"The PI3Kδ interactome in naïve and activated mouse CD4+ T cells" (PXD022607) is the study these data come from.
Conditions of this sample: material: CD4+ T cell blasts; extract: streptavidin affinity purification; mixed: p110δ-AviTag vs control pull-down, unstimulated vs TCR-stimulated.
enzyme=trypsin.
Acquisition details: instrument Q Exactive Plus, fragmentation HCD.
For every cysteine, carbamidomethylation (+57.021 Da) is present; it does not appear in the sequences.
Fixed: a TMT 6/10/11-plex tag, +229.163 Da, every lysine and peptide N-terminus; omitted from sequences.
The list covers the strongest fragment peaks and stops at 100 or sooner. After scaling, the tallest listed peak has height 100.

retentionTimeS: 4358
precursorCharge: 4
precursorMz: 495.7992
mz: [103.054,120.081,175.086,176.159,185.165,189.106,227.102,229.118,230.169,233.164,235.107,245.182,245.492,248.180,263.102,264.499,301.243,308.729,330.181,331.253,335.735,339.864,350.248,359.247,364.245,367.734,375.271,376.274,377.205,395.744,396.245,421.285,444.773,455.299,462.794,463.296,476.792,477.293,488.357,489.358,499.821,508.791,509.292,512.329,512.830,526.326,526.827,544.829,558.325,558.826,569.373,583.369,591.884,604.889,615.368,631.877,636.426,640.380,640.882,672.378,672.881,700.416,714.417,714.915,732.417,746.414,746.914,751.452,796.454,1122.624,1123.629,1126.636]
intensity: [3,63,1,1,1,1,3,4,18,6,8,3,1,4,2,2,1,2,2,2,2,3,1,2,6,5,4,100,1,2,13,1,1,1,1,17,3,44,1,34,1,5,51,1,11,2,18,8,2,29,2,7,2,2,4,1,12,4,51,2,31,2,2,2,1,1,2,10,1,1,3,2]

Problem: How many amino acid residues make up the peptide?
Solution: The peptide is 11 residues long.

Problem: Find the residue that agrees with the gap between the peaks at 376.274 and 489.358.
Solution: Spacing 113.084 -> leucine or isoleucine (L/I), residue mass 113.084.

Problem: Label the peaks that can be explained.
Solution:
- y1, 376.27
- imm. F, 120.08
- b5²⁺, 509.29
- y2, 489.36
- b8²⁺, 672.88
- b6²⁺, 558.83
- tag ion, 230.17
- b3²⁺, 396.25
- y3, 636.43
- y4, 751.45
- int DF-CO, 235.11
- b2²⁺, 367.73
- int EV, 229.12
- b7²⁺, 615.37
- int PE, 227.10
- y2²⁺, 245.18
- int DF, 263.10
- y1-NH3, 359.25
- b9²⁺ M+1, 746.91
- b9²⁺, 746.41
- b1, 377.21
- b4²⁺, 444.77

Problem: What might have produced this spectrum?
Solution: M(ox)KGPEVLDFIK (99%)

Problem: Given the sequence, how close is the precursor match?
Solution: Against the calculated m/z of 495.8006, the error is -2.9 ppm.

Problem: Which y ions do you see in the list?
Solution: y1, y2, y3 and y4.

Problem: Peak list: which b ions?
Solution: b1, b2, b3, b4, b5, b6, b7, b8 and b9.